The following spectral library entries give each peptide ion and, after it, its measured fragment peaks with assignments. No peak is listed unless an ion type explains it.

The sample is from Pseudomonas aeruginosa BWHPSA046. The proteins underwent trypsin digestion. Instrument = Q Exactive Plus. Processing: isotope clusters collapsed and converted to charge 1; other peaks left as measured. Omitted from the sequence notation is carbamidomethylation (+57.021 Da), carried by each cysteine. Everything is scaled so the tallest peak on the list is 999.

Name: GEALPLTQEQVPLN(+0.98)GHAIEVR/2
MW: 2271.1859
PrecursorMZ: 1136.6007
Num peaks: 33
175.119 50 y1
187.071 63 b2
230.113 16 a3
258.108 221 b3
274.188 37 y2
312.191 28 internal PLT
326.170 17 internal PLN(+0.98)
343.195 40 a4
371.188 18 b4
403.230 54 y3
440.248 32 a5
468.245 28 b5
487.216 27 internal TQEQ
569.290 48 internal PLTQE
682.379 24 b7
697.351 99 internal PLTQEQ
781.430 385 y7
810.431 22 b8
896.458 208 y8
1067.529 40 b10
1088.591 46 y10-H2O
1106.592 999 y10
1127.598 36 parent-H2O(2+)
1148.598 34 b11-H2O
1166.601 89 b11
1205.661 92 y11
1333.727 62 y12
1462.774 105 y13
1590.826 36 y14
1691.860 98 y15
1883.989 48 y17-H2O
1902.004 291 y17
2272.186 241 parent
Confidence: good, 95%

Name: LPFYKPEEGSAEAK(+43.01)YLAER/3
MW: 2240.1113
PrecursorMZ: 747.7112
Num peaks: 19
175.119 291 y1
183.149 100 a2
211.144 173 b2
304.161 125 y2
375.197 359 y3
408.192 83 internal PFY
488.283 407 y4
610.299 101 b11(2+)
651.346 999 y5
787.376 85 b14-NH3(2+)
805.415 347 y6-NH3
822.453 322 y6
876.450 303 y7-NH3
893.487 374 y7
1004.504 249 b8
1007.489 81 y17-NH3(2+)
1022.521 123 y8
1348.639 138 b12
1575.740 119 y14-NH3
Confidence: good, 90%